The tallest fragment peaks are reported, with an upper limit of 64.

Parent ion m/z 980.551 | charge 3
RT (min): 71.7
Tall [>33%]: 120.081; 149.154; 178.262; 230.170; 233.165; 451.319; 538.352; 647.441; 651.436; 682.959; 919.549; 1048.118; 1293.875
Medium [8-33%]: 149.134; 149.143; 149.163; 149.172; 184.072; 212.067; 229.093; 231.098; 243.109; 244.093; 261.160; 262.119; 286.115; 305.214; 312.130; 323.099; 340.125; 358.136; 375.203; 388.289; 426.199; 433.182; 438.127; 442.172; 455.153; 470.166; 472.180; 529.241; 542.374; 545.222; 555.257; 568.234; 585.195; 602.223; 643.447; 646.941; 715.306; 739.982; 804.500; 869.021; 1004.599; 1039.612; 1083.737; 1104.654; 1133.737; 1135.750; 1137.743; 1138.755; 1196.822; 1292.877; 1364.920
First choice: IFNNGADLSGITEENAPLK(tmtpro)LSK(tmtpro) - 99%
Intensity explained: 66%
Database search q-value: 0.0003
Peak identities:
ion	m/z
F immonium	120.081
internal NN	229.093
internal TE	231.098
a2	233.165
internal NGA	243.109
internal EN	244.093
b2	261.160
internal FN	262.119
internal NNG	286.115
whole tag	305.214
internal NGAD	358.136
b3	375.203
internal FNNG	433.182
y1	451.319
b5-NH3	529.241
y2	538.352
y4(2+)	542.374
internal PLK(tmtpro)	643.447
y6(2+)	647.441
y3	651.436
y7(2+)	682.959
b7-NH3	715.306
y8(2+)	739.982
y9(2+)	804.500
y10(2+)	869.021
y11(2+)	919.549
y13(2+)	1004.599
y14-NH3(2+)	1039.612
y14(2+)	1048.118
y4	1083.737
y15(2+)	1104.654
y5	1196.822
y6	1293.875
y7	1364.920

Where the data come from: Species of origin: Mus musculus. Sample details: material: heart. Digestion: trypsin. The peptide ions were fragmented by HCD; the mass spectrometer was Orbitrap Fusion Lumos.